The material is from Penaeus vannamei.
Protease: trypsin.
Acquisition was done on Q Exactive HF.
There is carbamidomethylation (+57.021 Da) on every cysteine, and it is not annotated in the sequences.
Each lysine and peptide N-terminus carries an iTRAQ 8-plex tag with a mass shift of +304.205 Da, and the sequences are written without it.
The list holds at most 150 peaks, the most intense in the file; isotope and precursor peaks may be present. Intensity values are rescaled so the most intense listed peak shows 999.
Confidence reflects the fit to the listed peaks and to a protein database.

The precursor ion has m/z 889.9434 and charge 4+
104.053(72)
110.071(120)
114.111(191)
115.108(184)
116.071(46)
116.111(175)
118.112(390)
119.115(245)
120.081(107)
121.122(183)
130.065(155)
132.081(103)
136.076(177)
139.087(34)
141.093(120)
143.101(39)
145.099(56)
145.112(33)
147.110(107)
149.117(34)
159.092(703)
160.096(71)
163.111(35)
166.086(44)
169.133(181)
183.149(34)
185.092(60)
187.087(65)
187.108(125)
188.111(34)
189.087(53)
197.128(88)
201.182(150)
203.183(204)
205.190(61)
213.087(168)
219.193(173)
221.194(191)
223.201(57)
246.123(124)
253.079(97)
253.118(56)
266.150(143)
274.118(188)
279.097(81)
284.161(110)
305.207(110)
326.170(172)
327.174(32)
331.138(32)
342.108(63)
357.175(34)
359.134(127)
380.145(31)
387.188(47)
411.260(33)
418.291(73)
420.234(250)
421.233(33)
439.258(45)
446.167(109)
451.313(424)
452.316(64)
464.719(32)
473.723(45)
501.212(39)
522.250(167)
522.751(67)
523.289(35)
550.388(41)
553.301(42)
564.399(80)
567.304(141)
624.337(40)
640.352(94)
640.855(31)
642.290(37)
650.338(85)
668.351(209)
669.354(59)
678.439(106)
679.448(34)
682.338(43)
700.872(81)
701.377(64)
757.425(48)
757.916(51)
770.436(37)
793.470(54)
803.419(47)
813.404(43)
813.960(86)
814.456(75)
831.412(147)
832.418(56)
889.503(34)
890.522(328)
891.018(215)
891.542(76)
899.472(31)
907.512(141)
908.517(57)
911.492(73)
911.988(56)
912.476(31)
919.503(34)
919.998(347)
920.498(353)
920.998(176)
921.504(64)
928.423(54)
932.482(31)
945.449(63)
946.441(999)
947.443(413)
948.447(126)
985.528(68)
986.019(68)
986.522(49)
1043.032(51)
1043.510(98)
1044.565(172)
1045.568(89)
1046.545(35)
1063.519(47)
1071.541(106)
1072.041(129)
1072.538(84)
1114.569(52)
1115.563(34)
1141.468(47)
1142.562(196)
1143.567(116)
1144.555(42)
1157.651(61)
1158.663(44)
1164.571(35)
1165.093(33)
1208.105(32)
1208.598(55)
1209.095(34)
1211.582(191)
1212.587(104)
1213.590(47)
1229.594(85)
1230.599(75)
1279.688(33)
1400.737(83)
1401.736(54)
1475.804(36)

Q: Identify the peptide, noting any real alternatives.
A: DFTYDPVSWGDMPDLINELHNDNIK
Assignment confidence: very high, 99%
Alternatives: nothing close

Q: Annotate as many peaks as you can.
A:
946.441 → b(5)
159.092 → Imm-W
451.313 → y(1)
947.443 → b(5) isotope
118.112 → tag reporter
920.498 → y(13) 2+ isotope
919.998 → y(13) 2+
420.234 → b(1)
119.115 → tag reporter
668.351 → b(3)
1142.562 → b(7)
114.111 → tag reporter
1211.582 → b(8)-H2O
274.118 → internal SW
115.108 → tag reporter
121.122 → tag reporter
169.133 → internal PV-CO
136.076 → Imm-Y
920.998 → y(13) 2+ 2nd isotope
116.111 → tag reporter
1044.565 → y(6)
326.170 → internal PDL
213.087 → internal DP
831.412 → b(4)
266.150 → internal PVS-H2O
567.304 → b(2)
907.512 → y(5)
1072.041 → y(16) 2+ isotope
359.134 → internal WGD
948.447 → b(5) 2nd isotope
187.108 → internal VS
246.123 → internal SW-CO
110.071 → Imm-H
1143.567 → b(7) isotope
284.161 → internal PVS
446.167 → internal SWGD
1071.541 → y(16) 2+
678.439 → y(3)
1212.587 → b(8)-H2O isotope
1043.510 → b(6)
640.352 → a(3)
1045.568 → y(6) isotope
197.128 → internal PV
813.960 → y(11) 2+
1229.594 → b(8)
650.338 → b(3)-H2O
1072.538 → y(16) 2+ 2nd isotope
1400.737 → y(9)
279.097 → internal YD
700.872 → y(9) 2+
564.399 → y(2)
814.456 → y(11) 2+ isotope
1230.599 → b(8) isotope
911.492 → y(13)-NH3 2+
104.053 → Imm-M
160.096 → Imm-W isotope
985.528 → y(14) 2+
452.316 → y(1) isotope
701.377 → y(9) 2+ isotope
921.504 → y(13) 2+ 3rd isotope
1157.651 → y(7)
185.092 → internal DP-CO
669.354 → b(3) isotope
908.517 → y(5) isotope
832.418 → b(4) isotope
911.988 → y(13)-NH3 2+ isotope
1208.598 → y(18) 2+ isotope
793.470 → y(4)
1401.736 → y(9) isotope
928.423 → b(5)-H2O
1114.569 → a(7)
1043.032 → y(15) 2+
757.425 → y(10) 2+
803.419 → a(4)
1213.590 → b(8)-H2O 2nd isotope
1158.663 → y(7) isotope
813.404 → b(4)-H2O
682.338 → internal PDLINE
642.290 → internal PVSWGD
1164.571 → y(17) 2+
188.111 → internal VS isotope
1115.563 → a(7) isotope
357.175 → internal INE
1209.095 → y(18) 2+ 2nd isotope
421.233 → b(1) isotope
327.174 → internal PDL isotope
331.138 → internal SWG
1208.105 → y(18) 2+
380.145 → internal TYD

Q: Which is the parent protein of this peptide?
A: Alpha glucosidase (glu, Q9NFY8), residues 357 to 381.